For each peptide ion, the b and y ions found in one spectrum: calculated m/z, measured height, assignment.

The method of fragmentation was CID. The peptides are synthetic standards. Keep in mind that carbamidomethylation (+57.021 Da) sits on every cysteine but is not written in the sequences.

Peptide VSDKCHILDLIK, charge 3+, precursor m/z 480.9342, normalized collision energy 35
147.113 [37][y1] 187.108 [41][b2] 187.144 [41][y3^2]
215.618 [1][b4^2] 260.197 [14][y2] 301.200 [2][y5^2]
302.135 [10][b3] 357.742 [34][y6^2] 364.163 [142][b6^2]
373.281 [130][y3] 420.705 [190][b7^2] 426.271 [18][y7^2]
430.230 [9][b4] 488.308 [52][y4] 506.286 [46][y8^2]
534.761 [185][b9^2] 570.334 [156][y9^2] 590.260 [18][b5]
591.303 [160][b10^2] 601.392 [374][y5] 627.847 [493][y10^2]
647.845 [167][b11^2] 671.363 [999][y11^2] 714.476 [110][y6]
727.319 [121][b6] 840.403 [8][b7] 851.535 [18][y7]
953.487 [5][b8] 1011.566 [19][y8] 1068.514 [4][b9]
1181.598 [7][b10]

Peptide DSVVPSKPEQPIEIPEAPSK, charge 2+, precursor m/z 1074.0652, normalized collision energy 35
302.135 [6][b3] 331.198 [85][y3] 401.203 [16][b4]
402.235 [115][y4] 498.256 [6][b5] 531.277 [15][y5]
540.800 [6][y10^2] 585.288 [10][b6] 628.330 [553][y6]
639.340 [5][b12^2] 713.383 [24][b7] 717.877 [11][y13^2]
741.414 [196][y7] 760.404 [7][b14^2] 810.436 [2][b8]
825.441 [15][y15^2] 870.457 [54][y8] 873.967 [999][y16^2]
908.970 [7][b17^2] 923.501 [46][y17^2] 939.478 [86][b9]
983.541 [9][y9] 1001.012 [7][b19^2] 1067.537 [4][b10]
1080.594 [106][y10] 1164.589 [1][b11] 1208.652 [25][y11]
1277.674 [31][b12] 1337.695 [6][y12] 1406.716 [102][b13]
1434.747 [811][y13] 1519.800 [282][b14] 1562.842 [26][y14]
1616.853 [7][b15] 1649.875 [9][y15] 1745.896 [86][b16]
1746.927 [381][y16] 1816.933 [102][b17] 1845.996 [2][y17]
1913.985 [2][b18]

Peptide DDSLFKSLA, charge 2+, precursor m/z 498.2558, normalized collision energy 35
203.139 [92][y2] 231.061 [184][b2] 283.171 [7][y5^2]
290.171 [61][y3] 318.093 [129][b3] 353.674 [23][b6^2]
383.229 [61][y7^2] 397.190 [55][b7^2] 418.266 [270][y4]
431.177 [487][b4] 440.742 [316][y8^2] 453.732 [897][b8^2]
565.334 [999][y5] 578.246 [203][b5] 678.419 [192][y6]
706.341 [129][b6] 765.451 [371][y7] 793.373 [221][b7]
880.477 [12][y8] 906.457 [470][b8]

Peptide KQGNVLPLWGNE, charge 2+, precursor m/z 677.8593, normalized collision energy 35
257.161 [5][b2] 262.103 [19][y2] 314.182 [2][b3]
319.125 [67][y3] 369.219 [2][b7^2] 428.225 [9][b4]
505.204 [159][y4] 518.801 [36][b9^2] 527.294 [190][b5]
547.311 [14][b10^2] 604.333 [87][b11^2] 618.288 [17][y5]
640.378 [999][b6] 715.341 [957][y6] 737.430 [22][b7]
828.425 [242][y7] 850.515 [264][b8] 927.493 [12][y8]
1036.594 [330][b9] 1041.536 [6][y9] 1093.615 [66][b10]
1098.558 [21][y10] 1207.658 [7][b11] 1226.616 [2][y11]

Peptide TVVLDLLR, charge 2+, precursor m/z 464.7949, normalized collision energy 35
175.119 [20][y1] 201.123 [447][b2] 288.203 [35][y2]
300.192 [163][b3] 315.203 [1][y5^2] 364.737 [103][y6^2]
401.287 [39][y3] 413.276 [74][b4] 414.271 [22][y7^2]
516.314 [194][y4] 528.303 [23][b5] 629.398 [345][y5]
641.387 [17][b6] 728.466 [999][y6] 754.471 [19][b7]
827.535 [3][y7]

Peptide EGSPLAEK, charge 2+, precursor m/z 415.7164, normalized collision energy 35
147.113 [258][y1] 187.071 [233][b2] 274.103 [38][b3]
276.155 [897][y2] 279.168 [599][y5^2] 322.684 [202][y6^2]
347.193 [999][y3] 351.195 [60][y7^2] 371.156 [42][b4]
460.277 [205][y4] 484.240 [18][b5] 555.277 [28][b6]
557.329 [464][y5] 644.361 [38][y6] 684.320 [31][b7]
701.383 [14][y7]

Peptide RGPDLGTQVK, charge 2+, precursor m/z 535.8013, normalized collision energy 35
214.130 [7][b2] 246.181 [93][y2] 266.658 [5][y5^2]
270.150 [9][b5^2] 298.661 [12][b6^2] 311.183 [6][b3]
323.200 [1][y6^2] 349.185 [65][b7^2] 374.240 [15][y3]
413.214 [31][b8^2] 426.210 [999][b4] 429.240 [6][y8^2]
457.751 [9][y9^2] 462.749 [45][b9^2] 475.287 [28][y4]
539.294 [50][b5] 596.315 [145][b6] 645.393 [744][y6]
697.363 [121][b7] 760.420 [7][y7] 825.421 [621][b8]
857.473 [20][y8] 914.494 [72][y9] 924.490 [473][b9]

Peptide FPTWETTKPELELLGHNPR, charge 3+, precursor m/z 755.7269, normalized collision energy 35
245.128 [33][b2] 262.140 [35][y4^2] 272.172 [89][y2]
290.651 [40][y5^2] 346.176 [57][b3] 347.193 [41][y6^2]
386.215 [141][y3] 403.735 [129][y7^2] 468.257 [78][y8^2]
496.248 [38][b8^2] 523.274 [292][y4] 524.799 [147][y9^2]
532.255 [68][b4] 544.774 [64][b9^2] 580.295 [999][y5]
589.320 [25][y10^2] 609.295 [46][b10^2] 637.846 [466][y11^2]
661.298 [118][b5] 665.838 [40][b11^2] 693.379 [511][y6]
730.359 [116][b12^2] 762.346 [27][b6] 786.901 [211][b13^2]
802.941 [588][y14^2] 806.463 [233][y7] 843.443 [156][b14^2]
863.393 [88][b7] 867.463 [892][y15^2] 871.954 [71][b15^2]
935.506 [163][y8] 940.483 [179][b16^2] 991.488 [113][b8]
1046.031 [25][b18^2] 1048.590 [57][y9] 1059.553 [97][y18^2]
1177.632 [24][y10] 1217.584 [58][b10] 1274.685 [151][y11]
1330.668 [23][b11] 1402.780 [11][y12] 1459.710 [17][b12]
1572.794 [10][b13] 1604.875 [2][y14] 1685.879 [6][b14]
1742.900 [7][b15] 1879.959 [3][b16]

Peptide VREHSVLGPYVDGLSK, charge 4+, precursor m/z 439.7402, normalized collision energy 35
147.113 [8][y1] 174.118 [1][y3^2] 193.113 [1][b3^2]
202.629 [4][y4^2] 234.145 [32][y2] 256.177 [1][b2]
260.142 [94][y5^2] 274.492 [3][b7^3] 293.500 [2][b8^3]
305.159 [7][b5^2] 309.676 [117][y6^2] 325.851 [86][b9^3]
347.229 [30][y3] 354.693 [16][b6^2] 380.205 [84][b10^3]
385.219 [6][b3] 391.208 [17][y7^2] 404.250 [207][y4]
411.235 [60][b7^2] 413.228 [482][b11^3] 439.735 [10][y8^2]
439.746 [10][b8^2] 451.570 [103][b12^3] 457.914 [3][y13^3]
468.245 [2][y9^2] 470.577 [44][b13^3] 488.272 [141][b9^2]
508.272 [19][b14^3] 519.277 [610][y5] 522.278 [11][b4]
524.787 [19][y10^2] 537.283 [30][b15^3] 552.962 [3][y15^3]
569.804 [999][b10^2] 574.322 [7][y11^2] 609.310 [13][b5]
618.346 [162][y6] 619.338 [179][b11^2] 676.852 [7][b12^2]
686.367 [1][y13^2] 705.362 [35][b13^2] 708.379 [4][b6]
781.409 [21][y7] 805.420 [1][b15^2] 821.463 [2][b7]
878.462 [2][y8] 878.484 [2][b8] 935.483 [1][y9]
1138.600 [1][b10]

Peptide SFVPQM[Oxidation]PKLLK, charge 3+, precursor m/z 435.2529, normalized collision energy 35
147.113 [1][y1] 187.144 [1][y3^2] 235.108 [241][b2]
251.192 [1][y4^2] 260.197 [1][y2] 299.718 [1][y5^2]
334.176 [135][b3] 373.236 [2][y6^2] 373.281 [2][y3]
466.239 [1][b8^2] 485.791 [999][y8^2] 501.376 [1][y4]
522.781 [1][b9^2] 535.326 [953][y9^2] 559.287 [1][b5]
579.323 [2][b10^2] 598.429 [2][y5] 608.860 [19][y10^2]
706.323 [1][b6] 745.464 [1][y6] 873.523 [1][y7]
970.575 [1][y8]

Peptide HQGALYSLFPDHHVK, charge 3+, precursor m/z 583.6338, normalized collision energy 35
197.595 [5][b4^2] 246.181 [27][y2] 254.137 [1][b5^2]
260.653 [39][y4^2] 266.125 [53][b2] 318.167 [5][y5^2]
323.146 [6][b3] 335.669 [13][b6^2] 366.693 [181][y6^2]
379.185 [51][b7^2] 383.240 [48][y3] 394.183 [13][b4]
435.727 [51][b8^2] 440.227 [165][y7^2] 496.769 [29][y8^2]
507.267 [90][b5] 509.261 [74][b9^2] 520.299 [108][y4]
540.285 [60][y9^2] 615.301 [7][b11^2] 621.817 [22][y10^2]
635.326 [48][y5] 670.331 [117][b6] 678.359 [16][y11^2]
683.831 [38][b12^2] 713.878 [10][y12^2] 732.379 [999][y6]
742.388 [291][y13^2] 752.360 [157][b13^2] 757.363 [179][b7]
801.894 [208][b14^2] 806.418 [184][y14^2] 870.447 [460][b8]
879.447 [207][y7] 992.531 [25][y8] 1017.515 [150][b9]
1079.563 [21][y9] 1114.568 [1][b10] 1229.595 [22][b11]
1242.627 [4][y10] 1366.654 [4][b12]

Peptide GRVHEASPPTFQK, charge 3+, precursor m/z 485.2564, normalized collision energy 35
138.089 [1][y2^2] 147.113 [21][y1] 157.103 [18][b3^2]
211.624 [107][y3^2] 214.130 [13][b2] 225.632 [79][b4^2]
262.147 [8][y4^2] 275.171 [18][y2] 290.154 [336][b5^2]
310.674 [38][y5^2] 313.198 [15][b3] 325.672 [667][b6^2]
359.200 [999][y6^2] 369.188 [636][b7^2] 402.716 [135][y7^2]
417.714 [101][b8^2] 422.240 [42][y3] 438.235 [12][y8^2]
450.257 [324][b4] 466.241 [28][b9^2] 502.756 [13][y9^2]
516.765 [31][b10^2] 523.287 [37][y4] 571.285 [69][y10^2]
579.300 [77][b5] 590.299 [81][b11^2] 620.340 [382][y5]
650.337 [132][b6] 654.328 [92][b12^2] 698.870 [5][y12^2]
717.393 [493][y6] 737.369 [339][b7] 804.425 [277][y7]
834.422 [1][b8] 875.462 [89][y8] 931.474 [1][b9]
1004.505 [9][y9] 1032.522 [3][b10] 1141.564 [1][y10]
1179.591 [3][b11]

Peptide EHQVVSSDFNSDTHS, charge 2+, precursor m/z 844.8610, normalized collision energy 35
243.109 [8][y2] 267.109 [88][b2] 344.156 [66][y3]
384.188 [6][b7^2] 395.167 [155][b3] 404.167 [3][y7^2]
459.183 [48][y4] 494.236 [198][b4] 505.197 [15][y9^2]
515.235 [11][b9^2] 546.215 [89][y5] 572.257 [10][b10^2]
593.304 [331][b5] 598.247 [43][y11^2] 660.258 [100][y6]
673.286 [17][b12^2] 680.336 [89][b6] 711.810 [105][y13^2]
767.368 [44][b7] 780.340 [93][y14^2] 792.340 [280][b14^2]
807.327 [190][y7] 882.395 [77][b8] 922.354 [135][y8]
1009.386 [264][y9] 1029.464 [66][b9] 1096.418 [999][y10]
1143.506 [49][b10] 1195.486 [659][y11] 1230.539 [12][b11]
1294.555 [268][y12] 1345.566 [67][b12] 1422.613 [180][y13]
1446.613 [28][b13]